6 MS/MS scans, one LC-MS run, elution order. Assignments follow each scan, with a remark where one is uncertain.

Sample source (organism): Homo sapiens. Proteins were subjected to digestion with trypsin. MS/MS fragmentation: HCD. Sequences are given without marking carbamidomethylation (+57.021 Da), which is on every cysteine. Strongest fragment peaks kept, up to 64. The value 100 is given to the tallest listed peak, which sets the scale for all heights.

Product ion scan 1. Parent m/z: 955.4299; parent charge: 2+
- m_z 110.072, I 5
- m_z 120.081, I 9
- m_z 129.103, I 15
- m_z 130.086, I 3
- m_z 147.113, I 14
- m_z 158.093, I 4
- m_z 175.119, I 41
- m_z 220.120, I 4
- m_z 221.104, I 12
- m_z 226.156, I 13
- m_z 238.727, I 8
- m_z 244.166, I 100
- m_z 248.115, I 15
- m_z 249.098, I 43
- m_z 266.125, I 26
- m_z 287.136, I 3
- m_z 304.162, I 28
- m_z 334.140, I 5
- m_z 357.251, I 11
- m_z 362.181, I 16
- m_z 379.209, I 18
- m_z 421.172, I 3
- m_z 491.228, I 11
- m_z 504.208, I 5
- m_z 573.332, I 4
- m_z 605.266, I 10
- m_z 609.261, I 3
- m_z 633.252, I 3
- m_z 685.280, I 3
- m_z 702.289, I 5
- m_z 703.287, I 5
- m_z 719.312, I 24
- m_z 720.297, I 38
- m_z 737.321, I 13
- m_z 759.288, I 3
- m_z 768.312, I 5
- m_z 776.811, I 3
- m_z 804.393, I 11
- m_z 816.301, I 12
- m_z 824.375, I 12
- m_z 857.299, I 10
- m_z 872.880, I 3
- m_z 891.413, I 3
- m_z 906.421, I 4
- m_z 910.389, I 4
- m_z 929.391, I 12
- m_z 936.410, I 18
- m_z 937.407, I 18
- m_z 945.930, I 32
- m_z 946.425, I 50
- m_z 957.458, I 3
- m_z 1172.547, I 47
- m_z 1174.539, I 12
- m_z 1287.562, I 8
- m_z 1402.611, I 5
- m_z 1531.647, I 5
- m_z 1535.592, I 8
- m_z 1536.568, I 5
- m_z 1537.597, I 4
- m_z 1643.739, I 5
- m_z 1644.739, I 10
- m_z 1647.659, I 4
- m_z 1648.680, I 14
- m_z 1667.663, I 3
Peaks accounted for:
imm H 110.07
y1-H2O 129.10
y1-NH3 130.09
y1 147.11
y2-H2O 226.16
y2 244.17
b2-H2O 248.12
b2-NH3 249.10
b2 266.13
y3 357.25
b3-NH3 362.18
b3 379.21
b4-NH3 491.23
y5 573.33
b5-H2O 605.27
b6-H2O 720.30
b14-H2O²⁺ 768.31
parent-H2O²⁺ 946.43
y11 1172.55
y12 1287.56
y13 1402.61
y14 1531.65
b14-H2O 1535.59
b14-NH3 1536.57
y15 1644.74
b15-H2O 1648.68
Ranking:
  QHLEN(deam)DPGSNEDTDIPK: 75%
  QHLENDPGSN(deam)EDTDIPK: 15%
  QHLENDPGSNEDTDIPK isolated at M+1: 10%
Neutral mass: 1908.845 Da

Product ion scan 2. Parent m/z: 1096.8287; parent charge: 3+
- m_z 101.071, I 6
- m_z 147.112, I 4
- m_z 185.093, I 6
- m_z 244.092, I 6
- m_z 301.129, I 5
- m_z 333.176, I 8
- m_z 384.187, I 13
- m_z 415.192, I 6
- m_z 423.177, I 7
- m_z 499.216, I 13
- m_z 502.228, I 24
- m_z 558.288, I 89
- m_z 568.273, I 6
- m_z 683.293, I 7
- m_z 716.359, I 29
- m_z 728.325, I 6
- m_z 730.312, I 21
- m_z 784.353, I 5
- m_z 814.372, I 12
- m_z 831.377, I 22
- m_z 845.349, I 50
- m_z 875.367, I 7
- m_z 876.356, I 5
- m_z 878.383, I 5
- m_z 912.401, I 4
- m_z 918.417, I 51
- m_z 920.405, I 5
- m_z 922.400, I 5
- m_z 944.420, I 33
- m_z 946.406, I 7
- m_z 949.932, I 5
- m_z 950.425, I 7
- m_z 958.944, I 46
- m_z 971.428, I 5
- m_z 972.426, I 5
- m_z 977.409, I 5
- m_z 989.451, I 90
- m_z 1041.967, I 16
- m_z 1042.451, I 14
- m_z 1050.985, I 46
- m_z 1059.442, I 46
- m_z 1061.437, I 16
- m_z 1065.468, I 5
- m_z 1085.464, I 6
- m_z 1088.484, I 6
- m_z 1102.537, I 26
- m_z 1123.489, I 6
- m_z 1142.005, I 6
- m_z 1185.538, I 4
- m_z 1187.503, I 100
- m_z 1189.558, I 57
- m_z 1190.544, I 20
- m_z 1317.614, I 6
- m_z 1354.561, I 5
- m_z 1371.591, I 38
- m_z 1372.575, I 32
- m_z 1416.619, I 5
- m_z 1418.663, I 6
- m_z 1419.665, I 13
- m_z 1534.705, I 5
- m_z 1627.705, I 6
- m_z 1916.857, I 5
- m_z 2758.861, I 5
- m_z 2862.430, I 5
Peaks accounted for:
imm Q 101.07
y1 147.11
internal SP 185.09
internal DQ 244.09
y3 333.18
internal PSAQ 384.19
b3 415.19
b7²⁺ 423.18
internal PSAQD 499.22
b4 502.23
y5 558.29
internal PSPSAQ 568.27
y7 716.36
b6 730.31
y8-NH3 814.37
y8 831.38
b7 845.35
y9 918.42
b8 944.42
y19-H2O²⁺ 949.93
y19-NH3²⁺ 950.43
y19²⁺ 958.94
y10-H2O 971.43
y10-NH3 972.43
b18-NH3²⁺ 977.41
y10 989.45
y21-H2O²⁺ 1041.97
y21²⁺ 1050.99
b9 1059.44
y11 1102.54
b22²⁺ 1185.54
b10 1187.50
y12 1189.56
y13 1317.61
b12-NH3 1354.56
b12 1371.59
y14 1418.66
y14 M+1 1419.67
y19 1916.86
Ranking:
  REESPMDVDQPSPSAQDTQSIASDGTPQGEK isolated at M+1: 90%
Elemental formula: C132H211N39O57S; Backbone bonds with an ion: 19 of 30; Neutral mass: 3287.464 Da (M+1 peak)

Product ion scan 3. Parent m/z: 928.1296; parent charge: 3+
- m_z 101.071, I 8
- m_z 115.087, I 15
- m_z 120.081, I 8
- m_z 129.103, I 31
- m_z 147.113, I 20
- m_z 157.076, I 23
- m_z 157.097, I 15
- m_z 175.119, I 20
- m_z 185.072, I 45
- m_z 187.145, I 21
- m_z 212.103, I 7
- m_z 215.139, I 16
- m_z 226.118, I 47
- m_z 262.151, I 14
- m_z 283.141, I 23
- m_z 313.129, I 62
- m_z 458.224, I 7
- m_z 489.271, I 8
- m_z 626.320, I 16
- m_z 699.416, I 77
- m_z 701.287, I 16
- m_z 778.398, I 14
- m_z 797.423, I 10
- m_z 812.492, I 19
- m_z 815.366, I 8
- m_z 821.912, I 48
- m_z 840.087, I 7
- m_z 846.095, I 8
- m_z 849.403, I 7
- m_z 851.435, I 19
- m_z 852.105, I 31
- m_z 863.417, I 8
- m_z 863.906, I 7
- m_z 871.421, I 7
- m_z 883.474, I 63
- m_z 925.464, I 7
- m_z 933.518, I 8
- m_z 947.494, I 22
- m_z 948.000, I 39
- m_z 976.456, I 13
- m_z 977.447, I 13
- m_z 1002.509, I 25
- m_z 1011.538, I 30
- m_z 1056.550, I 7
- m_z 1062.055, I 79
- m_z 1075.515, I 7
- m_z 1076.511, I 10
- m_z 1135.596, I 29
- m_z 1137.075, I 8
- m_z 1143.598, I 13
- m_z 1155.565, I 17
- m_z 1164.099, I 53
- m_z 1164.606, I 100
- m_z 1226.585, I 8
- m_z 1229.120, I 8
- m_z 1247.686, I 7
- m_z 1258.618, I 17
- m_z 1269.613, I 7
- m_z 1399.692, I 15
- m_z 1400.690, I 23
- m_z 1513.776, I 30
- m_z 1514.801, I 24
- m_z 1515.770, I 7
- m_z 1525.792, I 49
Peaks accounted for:
imm Q 101.07
imm F 120.08
y1 175.12
internal GGP 212.10
internal GPQ 283.14
y13²⁺ 778.40
y22³⁺ 851.44
y15²⁺ 883.47
y16²⁺ 947.49
y16²⁺ M+1 948.00
y8 976.46
y17-H2O²⁺ 1002.51
y17²⁺ 1011.54
y18²⁺ 1062.06
y9 1075.52
y9 M+1 1076.51
y19²⁺ 1135.60
y20-NH3²⁺ 1155.57
y20²⁺ 1164.10
y20²⁺ M+1 1164.61
b12 1226.59
y12 1399.69
y12 M+1 1400.69
Ranking:
  DGGPQGFTQQPLRPNLVETSCPNIR isolated at M+1: 90%
Elemental formula: C118H189N37O39S; Backbone bonds with an ion: 12 of 24; Neutral mass: 2781.367 Da (M+1 peak)

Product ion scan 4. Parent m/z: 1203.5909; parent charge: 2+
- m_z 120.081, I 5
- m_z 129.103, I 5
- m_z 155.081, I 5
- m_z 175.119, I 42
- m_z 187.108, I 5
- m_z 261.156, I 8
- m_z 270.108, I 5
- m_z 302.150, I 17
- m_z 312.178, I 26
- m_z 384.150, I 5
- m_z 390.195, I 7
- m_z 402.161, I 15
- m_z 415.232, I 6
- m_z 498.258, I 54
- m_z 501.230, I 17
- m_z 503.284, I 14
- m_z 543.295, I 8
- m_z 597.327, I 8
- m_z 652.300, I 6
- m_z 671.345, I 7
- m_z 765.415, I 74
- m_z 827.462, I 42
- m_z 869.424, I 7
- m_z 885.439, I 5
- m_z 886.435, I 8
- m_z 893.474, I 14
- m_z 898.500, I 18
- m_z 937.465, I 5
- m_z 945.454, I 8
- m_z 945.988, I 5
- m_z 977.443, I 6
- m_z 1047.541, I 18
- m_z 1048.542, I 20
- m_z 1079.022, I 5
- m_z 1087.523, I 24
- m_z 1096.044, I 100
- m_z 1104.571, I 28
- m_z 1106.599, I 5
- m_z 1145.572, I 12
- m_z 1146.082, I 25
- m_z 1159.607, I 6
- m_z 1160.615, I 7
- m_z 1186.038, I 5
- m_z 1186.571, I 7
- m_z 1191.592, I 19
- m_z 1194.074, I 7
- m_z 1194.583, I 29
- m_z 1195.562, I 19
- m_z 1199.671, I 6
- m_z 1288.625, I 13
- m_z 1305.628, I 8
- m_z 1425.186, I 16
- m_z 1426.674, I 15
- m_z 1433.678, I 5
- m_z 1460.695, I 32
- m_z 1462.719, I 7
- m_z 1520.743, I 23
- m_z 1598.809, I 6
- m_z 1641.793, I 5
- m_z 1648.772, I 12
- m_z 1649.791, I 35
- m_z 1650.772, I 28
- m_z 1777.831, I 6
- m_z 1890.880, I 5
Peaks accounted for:
imm F 120.08
internal PG 155.08
y1 175.12
a2 187.11
internal PGF 302.15
y2 312.18
internal PGFL 415.23
y3 498.26
internal PGFLQ 543.30
y4 597.33
y6 765.42
b8 885.44
b8 M+1 886.44
y7 893.47
y17²⁺ 945.45
y9 1047.54
y9 M+1 1048.54
y10-NH3 1087.52
y20²⁺ 1096.04
y10 1104.57
y21²⁺ 1145.57
y21²⁺ M+1 1146.08
y11 1191.59
parent-H2O²⁺ 1194.07
parent-NH3²⁺ 1194.58
y12-NH3 1288.63
y12 1305.63
y13 1433.68
y14 1520.74
y15 1648.77
b19-NH3 1890.88
Ranking:
  DVPGFLQQSQNSGPGQPAVWHR isolated at M+1: 85%
Elemental formula: C106H157N33O32; Backbone bonds with an ion: 16 of 21; Neutral mass: 2405.167 Da (M+1 peak)

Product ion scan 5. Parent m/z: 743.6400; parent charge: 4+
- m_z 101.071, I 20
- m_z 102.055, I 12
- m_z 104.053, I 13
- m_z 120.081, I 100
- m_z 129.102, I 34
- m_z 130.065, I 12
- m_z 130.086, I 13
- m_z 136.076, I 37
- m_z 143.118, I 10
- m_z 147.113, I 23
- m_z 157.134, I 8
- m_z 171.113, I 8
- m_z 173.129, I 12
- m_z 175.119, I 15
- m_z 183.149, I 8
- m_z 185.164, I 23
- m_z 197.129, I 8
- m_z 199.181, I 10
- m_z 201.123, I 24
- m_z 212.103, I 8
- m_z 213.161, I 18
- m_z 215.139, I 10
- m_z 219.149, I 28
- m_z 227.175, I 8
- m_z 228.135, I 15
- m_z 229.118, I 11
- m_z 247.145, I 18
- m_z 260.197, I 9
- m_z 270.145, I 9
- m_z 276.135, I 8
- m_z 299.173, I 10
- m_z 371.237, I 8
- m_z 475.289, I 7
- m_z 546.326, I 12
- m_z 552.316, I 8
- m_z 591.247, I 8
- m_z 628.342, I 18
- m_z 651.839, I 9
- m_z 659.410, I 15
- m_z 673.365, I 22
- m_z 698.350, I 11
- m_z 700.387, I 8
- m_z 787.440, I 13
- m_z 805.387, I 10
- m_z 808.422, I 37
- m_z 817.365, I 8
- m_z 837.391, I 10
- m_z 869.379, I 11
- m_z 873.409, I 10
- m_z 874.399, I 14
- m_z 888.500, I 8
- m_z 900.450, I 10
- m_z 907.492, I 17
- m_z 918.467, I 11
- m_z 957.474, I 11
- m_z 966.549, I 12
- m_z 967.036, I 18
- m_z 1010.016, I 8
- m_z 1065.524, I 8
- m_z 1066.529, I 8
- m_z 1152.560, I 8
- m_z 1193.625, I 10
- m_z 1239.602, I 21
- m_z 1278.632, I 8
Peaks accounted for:
imm Q 101.07
imm F 120.08
y1-H2O 129.10
y1-NH3 130.09
y1 147.11
b3-H2O 270.15
internal AVQ 299.17
y4 475.29
y5 546.33
y6 659.41
b7 805.39
Ranking:
  TSVQFQNFSPTVVHPGDLQTQLAVQTK isolated at M+1: 85%
Elemental formula: C132H208N36O42; Backbone bonds with an ion: 5 of 26; Neutral mass: 2970.531 Da (M+1 peak)

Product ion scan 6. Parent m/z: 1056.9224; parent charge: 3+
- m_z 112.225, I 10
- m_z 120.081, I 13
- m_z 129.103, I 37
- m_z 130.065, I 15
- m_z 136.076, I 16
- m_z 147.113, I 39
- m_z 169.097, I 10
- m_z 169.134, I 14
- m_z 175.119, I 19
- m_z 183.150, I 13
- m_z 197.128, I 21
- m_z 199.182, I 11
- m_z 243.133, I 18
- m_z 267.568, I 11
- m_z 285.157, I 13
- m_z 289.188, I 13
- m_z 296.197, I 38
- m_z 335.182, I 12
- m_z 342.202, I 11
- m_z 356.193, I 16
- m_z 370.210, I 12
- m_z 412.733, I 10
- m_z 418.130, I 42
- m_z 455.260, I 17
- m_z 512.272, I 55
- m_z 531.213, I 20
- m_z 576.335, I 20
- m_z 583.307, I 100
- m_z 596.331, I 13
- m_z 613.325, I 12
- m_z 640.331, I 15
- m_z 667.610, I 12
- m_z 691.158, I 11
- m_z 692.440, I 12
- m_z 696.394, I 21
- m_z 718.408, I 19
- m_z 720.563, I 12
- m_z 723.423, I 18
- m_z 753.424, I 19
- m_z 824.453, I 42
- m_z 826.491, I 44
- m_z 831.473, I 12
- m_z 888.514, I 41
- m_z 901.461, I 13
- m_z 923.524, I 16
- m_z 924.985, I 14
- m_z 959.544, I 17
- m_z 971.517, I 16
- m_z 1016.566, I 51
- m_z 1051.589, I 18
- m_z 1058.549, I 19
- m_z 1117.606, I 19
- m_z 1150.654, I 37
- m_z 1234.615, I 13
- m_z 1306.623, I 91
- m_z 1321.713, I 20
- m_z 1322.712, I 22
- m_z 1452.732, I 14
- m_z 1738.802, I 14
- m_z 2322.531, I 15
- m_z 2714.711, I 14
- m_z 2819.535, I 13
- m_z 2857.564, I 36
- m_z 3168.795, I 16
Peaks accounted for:
imm F 120.08
y1-H2O 129.10
y1 147.11
b4 285.16
y3 289.19
internal VPV 296.20
b5 356.19
b6 455.26
y6 576.34
b9 640.33
y8 718.41
b10 753.42
b11 824.45
y10 888.51
b12 923.52
y11 959.54
y12 1016.57
b14 1051.59
y13 1117.61
b15 1150.65
y15 1321.71
y15 M+1 1322.71
y16 1452.73
Ranking:
  AAAAAVGGALAVGAVPVVLSAMGFTGAGIAASSIAAK: 99%
Elemental formula: C141H238N38O42S; Backbone bonds with an ion: 19 of 36; Neutral mass: 3167.745 Da